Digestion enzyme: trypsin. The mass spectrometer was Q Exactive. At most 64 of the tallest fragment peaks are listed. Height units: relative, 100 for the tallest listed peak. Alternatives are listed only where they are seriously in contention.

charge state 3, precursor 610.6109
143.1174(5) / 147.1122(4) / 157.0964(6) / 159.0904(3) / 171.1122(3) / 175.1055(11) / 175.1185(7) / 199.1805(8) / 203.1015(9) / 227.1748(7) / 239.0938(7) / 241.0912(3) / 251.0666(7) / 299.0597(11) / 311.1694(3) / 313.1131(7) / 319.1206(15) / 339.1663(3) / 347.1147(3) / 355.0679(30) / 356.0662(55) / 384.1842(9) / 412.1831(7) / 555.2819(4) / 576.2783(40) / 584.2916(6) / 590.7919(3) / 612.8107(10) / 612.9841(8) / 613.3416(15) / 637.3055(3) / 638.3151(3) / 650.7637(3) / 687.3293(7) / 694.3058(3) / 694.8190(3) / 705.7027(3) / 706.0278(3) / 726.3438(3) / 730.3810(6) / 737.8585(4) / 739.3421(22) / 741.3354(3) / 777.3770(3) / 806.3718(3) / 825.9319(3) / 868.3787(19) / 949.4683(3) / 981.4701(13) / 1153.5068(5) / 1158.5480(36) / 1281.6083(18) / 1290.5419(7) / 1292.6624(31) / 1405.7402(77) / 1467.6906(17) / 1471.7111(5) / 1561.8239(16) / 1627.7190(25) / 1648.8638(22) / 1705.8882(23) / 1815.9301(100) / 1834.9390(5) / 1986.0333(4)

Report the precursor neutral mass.
Evaluating 3 × (m/z − 1.00728) gives 1828.811 Da.

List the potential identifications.
TTC[+57.0215]WDGKLEYPTC[+57.0215]AK
Confidence in the match: 99%
Close rivals: nothing close

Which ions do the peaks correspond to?
- 147.1122: y1
- 576.2783: y5
- 739.3421: y6
- 868.3787: y7
- 981.4701: y8
- 555.2819: y9++
- 1281.6083: y11
- 1467.6906: y12
- 1627.7190: y13
- 203.1015: b2
- 175.1055: a2
- 159.0904: imm W

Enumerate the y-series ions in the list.
y1, y5, y6, y7, y8, y9, y11, y12 and y13.